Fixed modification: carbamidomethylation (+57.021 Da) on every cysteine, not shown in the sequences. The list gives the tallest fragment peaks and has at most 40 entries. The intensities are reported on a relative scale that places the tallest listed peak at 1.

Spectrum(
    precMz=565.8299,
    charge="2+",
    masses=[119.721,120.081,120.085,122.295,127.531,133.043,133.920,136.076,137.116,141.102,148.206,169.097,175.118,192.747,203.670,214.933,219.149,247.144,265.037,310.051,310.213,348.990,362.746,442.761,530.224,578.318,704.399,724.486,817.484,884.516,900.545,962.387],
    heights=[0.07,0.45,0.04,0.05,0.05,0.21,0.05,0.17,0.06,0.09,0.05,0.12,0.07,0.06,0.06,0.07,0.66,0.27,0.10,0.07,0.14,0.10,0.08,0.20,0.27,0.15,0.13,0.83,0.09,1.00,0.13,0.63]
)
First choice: FVCPVILFK[Label:13C(6)15N(2)]
Reliability: speculative
Neutral mass: 1129.645 Da
Identified fragments:
imm(F)	120.081
imm(C(cam))	133.043
y1-H2O	137.116
a2	219.149
b2	247.144
internal PVI	310.213
y6++	362.746
y7++	442.761
y6	724.486
y7	884.516

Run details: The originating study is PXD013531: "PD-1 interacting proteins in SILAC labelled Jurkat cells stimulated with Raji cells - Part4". Sample: Homo sapiens. Experimental condition: strain: Jurkat T cells with heavy-labelled Raji B cells; material: PD-1-OST affinity-purified complexes from cell lysate; extract: Strep-Tactin affinity purification. Digestion of the proteins employed trypsin. The instrument in this experiment was Orbitrap Fusion Lumos. Multiply charged fragments may be listed at their singly charged m/z, since the data were charge-deconvoluted.